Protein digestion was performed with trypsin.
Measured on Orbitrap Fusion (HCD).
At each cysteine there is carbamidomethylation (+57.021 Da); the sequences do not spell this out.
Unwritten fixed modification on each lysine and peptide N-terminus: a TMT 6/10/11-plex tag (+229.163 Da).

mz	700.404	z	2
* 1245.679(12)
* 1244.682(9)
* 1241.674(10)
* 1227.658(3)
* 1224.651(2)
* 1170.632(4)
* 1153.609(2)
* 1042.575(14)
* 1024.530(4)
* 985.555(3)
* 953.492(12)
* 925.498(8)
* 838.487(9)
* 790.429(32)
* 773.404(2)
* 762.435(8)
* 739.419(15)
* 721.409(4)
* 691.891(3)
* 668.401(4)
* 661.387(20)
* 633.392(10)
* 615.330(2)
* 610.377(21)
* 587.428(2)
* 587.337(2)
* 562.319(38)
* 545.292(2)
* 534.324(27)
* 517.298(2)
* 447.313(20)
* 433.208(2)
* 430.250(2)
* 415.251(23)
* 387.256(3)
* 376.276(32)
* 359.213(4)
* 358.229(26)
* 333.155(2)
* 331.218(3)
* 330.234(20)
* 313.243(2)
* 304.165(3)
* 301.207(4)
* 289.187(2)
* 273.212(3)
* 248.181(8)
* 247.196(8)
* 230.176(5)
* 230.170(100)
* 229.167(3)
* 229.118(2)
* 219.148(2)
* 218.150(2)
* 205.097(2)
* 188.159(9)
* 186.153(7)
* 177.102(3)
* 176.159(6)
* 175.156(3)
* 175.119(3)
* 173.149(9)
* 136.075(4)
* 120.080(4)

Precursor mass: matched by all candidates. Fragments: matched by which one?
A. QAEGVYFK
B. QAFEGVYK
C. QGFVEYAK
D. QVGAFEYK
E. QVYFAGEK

Pick C, QGFVEYAK. Matching the b and y ions to the spectrum gives 5 for A, 4 for B, 14 for C, 4 for D and 4 for E.

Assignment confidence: 99%
Peak labels:
120.080  immonium F
136.075  immonium Y
177.102  int GF-CO
205.097  int GF
229.118  int VE
230.170  whole tag
304.165  int GFV
330.234  a(1)
358.229  b(1)
376.276  y(1)
387.256  a(2)
415.251  b(2)
433.208  int GFVE
447.313  y(2)
534.324  a(3)
545.292  b(3)-NH3
562.319  b(3)
610.377  y(3)
633.392  a(4)
661.387  b(4)
691.891  p-NH3 2+
721.409  y(4)-H2O
739.419  y(4)
762.435  a(5)
773.404  b(5)-NH3
790.429  b(5)
838.487  y(5)
925.498  a(6)
953.492  b(6)
985.555  y(6)
1024.530  b(7)
1042.575  y(7)